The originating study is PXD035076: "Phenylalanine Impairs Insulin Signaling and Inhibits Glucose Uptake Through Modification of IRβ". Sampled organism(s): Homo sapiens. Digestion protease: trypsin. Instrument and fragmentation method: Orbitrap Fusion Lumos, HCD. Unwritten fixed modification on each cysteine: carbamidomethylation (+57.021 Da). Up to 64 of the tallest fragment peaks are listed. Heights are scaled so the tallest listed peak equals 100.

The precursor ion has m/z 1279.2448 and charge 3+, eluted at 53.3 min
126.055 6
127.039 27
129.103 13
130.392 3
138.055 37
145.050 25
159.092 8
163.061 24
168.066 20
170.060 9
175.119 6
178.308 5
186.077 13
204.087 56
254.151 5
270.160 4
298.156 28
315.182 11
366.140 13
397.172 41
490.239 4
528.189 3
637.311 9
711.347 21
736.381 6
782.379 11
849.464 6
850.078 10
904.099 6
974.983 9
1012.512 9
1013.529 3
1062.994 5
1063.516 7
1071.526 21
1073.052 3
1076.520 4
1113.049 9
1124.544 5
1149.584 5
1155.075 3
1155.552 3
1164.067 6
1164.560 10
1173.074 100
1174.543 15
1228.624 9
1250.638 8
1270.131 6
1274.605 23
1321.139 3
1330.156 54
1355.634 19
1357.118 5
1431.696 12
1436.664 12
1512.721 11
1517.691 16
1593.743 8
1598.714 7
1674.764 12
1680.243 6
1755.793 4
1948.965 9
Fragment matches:
m/z 204.09: HexNAc
m/z 1330.16: Y1²⁺
m/z 397.17: internal-PPSD
m/z 138.06: HexNAc fragment
m/z 298.16: b2-NH3
m/z 1071.53: y18²⁺
m/z 711.35: b6
m/z 168.07: HexNAc-2H2O
m/z 366.14: HexHexNAc
m/z 186.08: HexNAc-H2O
m/z 1674.76: Y5²⁺
m/z 1431.70: Y2²⁺
m/z 315.18: b2
m/z 1512.72: Y3²⁺
m/z 1948.97: b17-H2O
m/z 974.98: b17-H2O²⁺
m/z 1228.62: Y0²⁺
m/z 637.31: y4
m/z 1593.74: Y4²⁺
m/z 159.09: Imm-W
m/z 1250.64: y9
m/z 175.12: y1
m/z 849.46: y6
m/z 736.38: y5
m/z 1149.58: y8
m/z 490.24: y3
m/z 528.19: Hex2HexNAc
Ranked matches:
1) WKPPSDPNGN[Glycan:HexNAc2Hex6]ITHYLVFWER isolated at M+1	high, 90%
PTMs: an N-glycan of composition HexNAc2Hex6 on N10
Theoretical neutral mass: 3833.6830 Da
Intensity explained: 50%
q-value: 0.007
Precursor neutral mass: 3834.713 Da (M+1 peak)
Residues the ladder does not order: W1-K2, P3-D6, P7-I11, H13-Y14, W18-E19